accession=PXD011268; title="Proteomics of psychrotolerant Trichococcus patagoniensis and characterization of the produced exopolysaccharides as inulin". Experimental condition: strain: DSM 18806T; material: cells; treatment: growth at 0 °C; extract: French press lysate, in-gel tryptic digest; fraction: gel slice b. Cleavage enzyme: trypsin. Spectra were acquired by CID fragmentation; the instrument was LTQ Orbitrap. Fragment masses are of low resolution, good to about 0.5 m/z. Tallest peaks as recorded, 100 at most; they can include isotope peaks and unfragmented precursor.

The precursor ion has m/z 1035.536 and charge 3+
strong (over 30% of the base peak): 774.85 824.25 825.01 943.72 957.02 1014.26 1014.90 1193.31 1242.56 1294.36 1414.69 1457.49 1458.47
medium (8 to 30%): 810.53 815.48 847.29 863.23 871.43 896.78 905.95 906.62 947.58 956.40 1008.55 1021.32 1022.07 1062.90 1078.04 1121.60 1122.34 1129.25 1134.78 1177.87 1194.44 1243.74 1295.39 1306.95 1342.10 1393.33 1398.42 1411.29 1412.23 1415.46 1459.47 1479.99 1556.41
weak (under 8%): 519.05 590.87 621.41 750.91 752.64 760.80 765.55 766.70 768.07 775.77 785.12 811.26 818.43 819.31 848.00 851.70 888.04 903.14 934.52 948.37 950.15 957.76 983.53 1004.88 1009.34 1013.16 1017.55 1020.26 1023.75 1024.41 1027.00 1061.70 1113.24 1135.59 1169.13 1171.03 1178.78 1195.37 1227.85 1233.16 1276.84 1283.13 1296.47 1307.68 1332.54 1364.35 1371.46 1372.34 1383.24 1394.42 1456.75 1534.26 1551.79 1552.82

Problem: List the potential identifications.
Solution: YITDKEISLGYQHVYTPIM(ox)ANVELYK
Certainty: 0.99

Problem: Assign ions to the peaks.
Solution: y10 = 1193.31 | y11 = 1294.36 | y12 = 1457.49 | y13 = 1556.41 | y14 2+ = 847.29 | y17 2+ = 1021.32 | y18 2+ = 1078.04 | y19 2+ = 1121.60 | y20 2+ = 1177.87 | y21 2+ = 1242.56 | y22 2+ = 1306.95 | y22 3+ = 871.43 | y24 2+ = 1414.69 | y24 3+ = 943.72 | b7 = 863.23 | b8 = 950.15 | b12 = 1411.29 | b13 2+ = 774.85 | b14 2+ = 824.25 | b15 2+ = 905.95 | b16 2+ = 956.40 | b17 2+ = 1004.88 | b19 2+ = 1134.78 | b24 2+ = 1398.42 | b25 2+ = 1479.99 | b12-H2O = 1393.33 | b14-H2O 2+ = 815.48 | b15-H2O 2+ = 896.78 | y10 iso1 = 1194.44 | y11 iso1 = 1295.39 | b12 iso1 = 1412.23 | y12 iso1 = 1458.47

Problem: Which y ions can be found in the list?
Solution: y10, y11, y12, y13, y14, y17, y18, y19, y20, y21, y22 and y24.

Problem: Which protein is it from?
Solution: Threonine--tRNA ligase (thrS, A0A2T5IQX5), residues 280 to 305.